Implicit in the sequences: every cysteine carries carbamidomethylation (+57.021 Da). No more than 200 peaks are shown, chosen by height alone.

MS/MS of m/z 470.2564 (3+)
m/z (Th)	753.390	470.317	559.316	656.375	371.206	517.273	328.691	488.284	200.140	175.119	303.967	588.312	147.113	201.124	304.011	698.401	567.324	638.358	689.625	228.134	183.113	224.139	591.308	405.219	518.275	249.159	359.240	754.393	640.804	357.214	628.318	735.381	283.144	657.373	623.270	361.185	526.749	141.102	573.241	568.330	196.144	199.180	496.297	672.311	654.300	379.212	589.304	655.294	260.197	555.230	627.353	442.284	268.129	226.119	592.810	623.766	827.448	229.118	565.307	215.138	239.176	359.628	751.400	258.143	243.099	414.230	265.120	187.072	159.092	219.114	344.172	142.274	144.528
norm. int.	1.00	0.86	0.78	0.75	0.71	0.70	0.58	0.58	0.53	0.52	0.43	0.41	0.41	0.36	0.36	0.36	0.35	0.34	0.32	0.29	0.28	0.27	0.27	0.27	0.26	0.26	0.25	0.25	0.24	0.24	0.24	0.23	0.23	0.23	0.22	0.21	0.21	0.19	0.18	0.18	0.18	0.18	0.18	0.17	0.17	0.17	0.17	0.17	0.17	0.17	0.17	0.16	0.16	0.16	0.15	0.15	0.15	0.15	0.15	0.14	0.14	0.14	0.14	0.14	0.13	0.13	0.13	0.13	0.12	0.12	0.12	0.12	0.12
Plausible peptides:
- RPELAADPAEALR [0.99]
Explained intensity: 31% | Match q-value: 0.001 | Species: Bos taurus | Neutral mass: 1407.747 Da | Order not shown by the fragments: R1-L4, A11-L12
Marked peaks:
b7	753.390
y5	559.316
y6	656.375
y6^2	328.691
y4	488.284
y1	175.119
b5	567.324
b6	638.358
y3	359.240
b7 13C	754.393
b7-18	735.381
y6 13C	657.373
b5 13C	568.330
b4	496.297

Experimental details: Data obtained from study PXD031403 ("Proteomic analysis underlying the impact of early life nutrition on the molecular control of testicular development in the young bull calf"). Sample from Bos taurus. Sample conditions: material: testes parenchyma. Proteins were subjected to digestion with trypsin. Instrument used: Q Exactive. Fragmentation used: HCD.